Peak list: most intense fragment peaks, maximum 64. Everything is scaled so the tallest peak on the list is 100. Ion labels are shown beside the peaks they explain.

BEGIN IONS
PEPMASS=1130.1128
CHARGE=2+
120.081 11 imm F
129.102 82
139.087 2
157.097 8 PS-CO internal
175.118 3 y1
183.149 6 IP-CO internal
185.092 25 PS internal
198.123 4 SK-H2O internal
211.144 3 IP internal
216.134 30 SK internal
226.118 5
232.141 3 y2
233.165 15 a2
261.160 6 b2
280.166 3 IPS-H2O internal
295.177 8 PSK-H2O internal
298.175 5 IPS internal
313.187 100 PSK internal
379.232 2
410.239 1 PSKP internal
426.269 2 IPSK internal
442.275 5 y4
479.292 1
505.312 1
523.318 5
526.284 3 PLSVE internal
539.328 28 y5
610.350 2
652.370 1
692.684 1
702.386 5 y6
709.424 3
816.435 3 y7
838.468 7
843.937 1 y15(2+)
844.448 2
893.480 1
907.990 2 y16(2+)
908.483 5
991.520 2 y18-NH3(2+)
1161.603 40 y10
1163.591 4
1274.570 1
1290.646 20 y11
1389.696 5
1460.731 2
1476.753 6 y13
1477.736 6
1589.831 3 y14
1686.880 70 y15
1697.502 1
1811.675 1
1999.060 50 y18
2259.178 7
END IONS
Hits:
* FIPSKPLSVEPFTNYPPLGR [99%]
Molecular formula: C108H163N25O28
Calculated monoisotopic mass: 2258.2099 Da
Precursor error: +0.5 ppm
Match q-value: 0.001
Observed mass: 2258.211 Da
Stretches of unproven order: F1-I2, P3-S4, S8-V9, P11-T13, P17-L18

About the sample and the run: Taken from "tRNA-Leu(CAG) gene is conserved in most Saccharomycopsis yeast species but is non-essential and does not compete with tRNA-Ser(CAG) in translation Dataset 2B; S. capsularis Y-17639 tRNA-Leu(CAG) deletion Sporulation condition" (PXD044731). organism=Saccharomycopsis capsularis. Experimental condition: strain: NRRL Y-17639; genotype: tRNA-Leu(CAG) deletion; material: cells; treatment: sporulation condition; medium: YM agar; time: 24 days at 25 °C. Digestion of the proteins employed trypsin. Spectra from Q Exactive. Fragment peaks have been charge-reduced to 1+ wherever their charge could be determined.